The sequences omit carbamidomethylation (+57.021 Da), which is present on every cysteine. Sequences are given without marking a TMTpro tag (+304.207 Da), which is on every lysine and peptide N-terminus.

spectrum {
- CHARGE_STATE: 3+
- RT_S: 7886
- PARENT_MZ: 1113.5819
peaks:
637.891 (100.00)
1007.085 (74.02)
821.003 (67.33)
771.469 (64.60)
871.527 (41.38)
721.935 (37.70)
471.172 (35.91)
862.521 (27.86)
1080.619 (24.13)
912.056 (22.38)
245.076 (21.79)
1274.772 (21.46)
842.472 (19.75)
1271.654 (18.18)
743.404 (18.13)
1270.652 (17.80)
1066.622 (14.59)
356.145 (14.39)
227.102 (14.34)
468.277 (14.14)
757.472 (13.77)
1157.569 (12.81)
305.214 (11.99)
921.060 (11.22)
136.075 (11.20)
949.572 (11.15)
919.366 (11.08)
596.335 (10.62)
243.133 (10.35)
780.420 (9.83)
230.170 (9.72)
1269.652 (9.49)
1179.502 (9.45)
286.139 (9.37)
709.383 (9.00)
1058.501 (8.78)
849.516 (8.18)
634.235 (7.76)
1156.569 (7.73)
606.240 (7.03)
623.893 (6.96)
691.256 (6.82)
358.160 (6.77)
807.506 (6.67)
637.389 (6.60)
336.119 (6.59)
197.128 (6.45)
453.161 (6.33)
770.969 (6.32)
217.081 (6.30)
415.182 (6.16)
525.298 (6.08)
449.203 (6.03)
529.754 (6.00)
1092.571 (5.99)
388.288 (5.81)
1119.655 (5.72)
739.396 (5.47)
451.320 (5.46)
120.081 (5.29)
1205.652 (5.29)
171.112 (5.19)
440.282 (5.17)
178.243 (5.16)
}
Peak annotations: {"1179.502": "y10", "468.277": "b1 +Y", "525.298": "b2 +G", "596.335": "b3 +A", "743.404": "b4 +F", "842.472": "b5 +V", "1274.772": "b6 +K", "637.891": "b6^2+", "721.935": "b8^2+ +PA", "771.469": "b9^2+ +V", "821.003": "b10^2+ +V", "871.527": "b11^2+ +T", "921.060": "b12^2+ +V", "949.572": "b13^2+ +G", "1007.085": "b14^2+ +D", "1080.619": "b15^2+ +F", "243.133": "y2-H2O", "358.160": "y3-H2O", "862.521": "b11-H2O^2+", "912.056": "b12-H2O^2+", "440.282": "a1", "171.112": "internal AV", "217.081": "internal ED-CO", "227.102": "internal PE", "245.076": "internal ED", "286.139": "internal GLD", "336.119": "internal DYG", "356.145": "internal PEE", "415.182": "internal GLDE", "449.203": "internal DYGL", "471.172": "internal PEED", "634.235": "internal PEEDY", "691.256": "internal PEEDYG", "120.081": "immonium F", "136.075": "immonium Y", "305.214": "cleaved tag"}
Likeliest peptide: YGAFVKPAVVTVGDFPEEDYGLDEI
Est. probability: 99%
Mods: only the fixed ones
Chemical formula: C143[13C]14H234N28[15N]4O47
Calculated mass: 3337.7255 Da
Cleavages seen: 14 of 24
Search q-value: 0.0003
Species: Homo sapiens
Measured neutral mass: 3337.724 Da
Order not fixed by the main ion series: P7-A8, P16-I25

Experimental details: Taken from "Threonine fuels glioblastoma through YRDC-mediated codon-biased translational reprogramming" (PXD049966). This sample is of Homo sapiens origin. The study asks how threonine and the tRNA t6A-modifying enzyme YRDC support elevated translation in glioblastoma stem cells. Proteomes of patient-derived glioblastoma stem cells grown in control or threonine-altered medium were compared using multiplexed TMTpro labelling. The sample: strain: GSC456; material: glioblastoma stem cells; health: glioblastoma; fraction: 04. Peptides were generated by digestion with trypsin. Fragment spectra were generated by HCD and measured on Orbitrap Fusion Lumos.